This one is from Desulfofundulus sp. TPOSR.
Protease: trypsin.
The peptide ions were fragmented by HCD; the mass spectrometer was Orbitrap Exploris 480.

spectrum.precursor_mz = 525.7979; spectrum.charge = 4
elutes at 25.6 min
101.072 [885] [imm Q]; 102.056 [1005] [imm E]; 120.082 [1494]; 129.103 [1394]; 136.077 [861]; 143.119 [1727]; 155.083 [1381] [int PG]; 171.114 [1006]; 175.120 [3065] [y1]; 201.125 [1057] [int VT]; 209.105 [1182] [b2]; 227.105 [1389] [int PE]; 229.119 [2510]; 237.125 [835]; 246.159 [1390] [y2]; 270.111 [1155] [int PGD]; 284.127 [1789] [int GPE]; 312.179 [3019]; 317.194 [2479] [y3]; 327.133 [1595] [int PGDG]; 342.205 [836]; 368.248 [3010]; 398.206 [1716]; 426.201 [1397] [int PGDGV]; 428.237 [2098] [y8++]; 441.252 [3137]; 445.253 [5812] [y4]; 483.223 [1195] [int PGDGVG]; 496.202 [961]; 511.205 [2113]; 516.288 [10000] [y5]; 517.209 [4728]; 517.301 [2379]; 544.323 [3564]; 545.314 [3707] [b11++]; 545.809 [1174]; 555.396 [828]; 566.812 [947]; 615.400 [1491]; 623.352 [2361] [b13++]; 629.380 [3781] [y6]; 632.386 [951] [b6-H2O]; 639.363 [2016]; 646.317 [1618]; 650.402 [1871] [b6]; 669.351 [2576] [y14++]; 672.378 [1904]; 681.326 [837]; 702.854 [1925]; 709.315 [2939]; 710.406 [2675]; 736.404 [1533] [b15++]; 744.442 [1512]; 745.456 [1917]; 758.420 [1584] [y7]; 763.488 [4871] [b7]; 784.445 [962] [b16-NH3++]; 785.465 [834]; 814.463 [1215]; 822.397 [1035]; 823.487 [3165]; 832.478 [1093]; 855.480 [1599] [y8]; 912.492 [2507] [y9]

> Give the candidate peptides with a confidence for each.
AHKVTLIPGDGVGPEIAQAAR
Confidence: 0.99

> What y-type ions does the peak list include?
y1, y2, y3, y4, y5, y6, y7, y8, y9 and y14.

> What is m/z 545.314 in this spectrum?
The signal at m/z 545.314 is annotated b11++: the first 11 residues (AHKVTLIPGDG), charge 2+.